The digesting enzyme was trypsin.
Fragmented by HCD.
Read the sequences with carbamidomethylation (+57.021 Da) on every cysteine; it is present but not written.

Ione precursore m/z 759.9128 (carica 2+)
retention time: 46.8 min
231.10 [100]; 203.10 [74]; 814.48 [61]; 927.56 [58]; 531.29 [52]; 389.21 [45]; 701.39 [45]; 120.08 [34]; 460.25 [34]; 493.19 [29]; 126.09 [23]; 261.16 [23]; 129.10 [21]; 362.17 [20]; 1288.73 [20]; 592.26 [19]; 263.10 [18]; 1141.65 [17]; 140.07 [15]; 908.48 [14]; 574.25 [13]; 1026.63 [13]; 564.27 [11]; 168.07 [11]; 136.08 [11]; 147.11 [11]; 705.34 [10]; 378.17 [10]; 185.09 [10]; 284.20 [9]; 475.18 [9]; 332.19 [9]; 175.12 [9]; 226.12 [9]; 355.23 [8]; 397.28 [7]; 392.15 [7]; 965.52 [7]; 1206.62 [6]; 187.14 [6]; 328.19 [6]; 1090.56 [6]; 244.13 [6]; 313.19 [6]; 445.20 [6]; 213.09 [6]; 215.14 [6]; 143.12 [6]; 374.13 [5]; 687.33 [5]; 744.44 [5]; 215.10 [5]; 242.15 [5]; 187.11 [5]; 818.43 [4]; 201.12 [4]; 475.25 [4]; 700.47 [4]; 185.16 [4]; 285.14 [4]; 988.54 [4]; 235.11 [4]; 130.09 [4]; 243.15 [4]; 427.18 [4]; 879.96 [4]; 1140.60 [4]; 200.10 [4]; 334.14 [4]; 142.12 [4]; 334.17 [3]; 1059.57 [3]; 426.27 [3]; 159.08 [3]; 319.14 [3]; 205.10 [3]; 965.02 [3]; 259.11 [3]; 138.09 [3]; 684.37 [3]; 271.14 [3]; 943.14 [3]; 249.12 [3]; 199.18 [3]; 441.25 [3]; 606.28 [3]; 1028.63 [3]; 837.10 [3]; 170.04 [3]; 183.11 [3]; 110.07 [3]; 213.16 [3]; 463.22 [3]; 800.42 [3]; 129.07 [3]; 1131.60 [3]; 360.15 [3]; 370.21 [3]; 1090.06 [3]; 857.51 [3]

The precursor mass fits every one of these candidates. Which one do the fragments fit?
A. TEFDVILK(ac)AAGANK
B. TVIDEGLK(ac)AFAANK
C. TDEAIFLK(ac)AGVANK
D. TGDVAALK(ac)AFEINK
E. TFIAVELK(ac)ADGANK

Option: A; peptide: TEFDVILK(ac)AAGANK. b and y ion matches: 20 for A, 4 for B, 3 for C, 3 for D and 5 for E.

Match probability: 0.90
Annotated peaks: 231.10: b2 | 203.10: a2 | 814.48: y8 | 927.56: y9 | 531.29: y6 | 389.21: y4 | 701.39: y7 | 120.08: immonium F | 460.25: y5 | 493.19: b4 | 126.09: immonium K(ac)-NH3 | 261.16: y2 | 129.10: y1-H2O | 362.17: int FDV | 1288.73: y12 | 592.26: b5 | 263.10: int FD | 1141.65: y11 | 574.25: b5-H2O | 1026.63: y10 | 564.27: a5 | 147.11: y1 | 705.34: b6 | 378.17: b3 | 284.20: int LK(ac) | 475.18: b4-H2O | 332.19: y3 | 355.23: int LK(ac)A | 397.28: int ILK(ac) | 392.15: int EFD | 328.19: int DVI | 244.13: y2-NH3 | 313.19: int K(ac)AA | 213.09: b2-H2O | 143.12: immonium K(ac) | 374.13: int EFD-H2O | 215.10: int DV | 242.15: int K(ac)A | 187.11: int DV-CO | 818.43: b7 | 475.25: int FDVI | 185.16: int VI-CO | 988.54: b8 | 235.11: int FD-CO | 130.09: y1-NH3 | 243.15: y2-H2O | 200.10: int AAG | 1059.57: b9 | 426.27: int LK(ac)AA | 684.37: y7-NH3 | 271.14: int AAGA | 213.16: int VI | 800.42: b7-H2O | 129.07: int AG | 360.15: b3-H2O | 370.21: int K(ac)AAG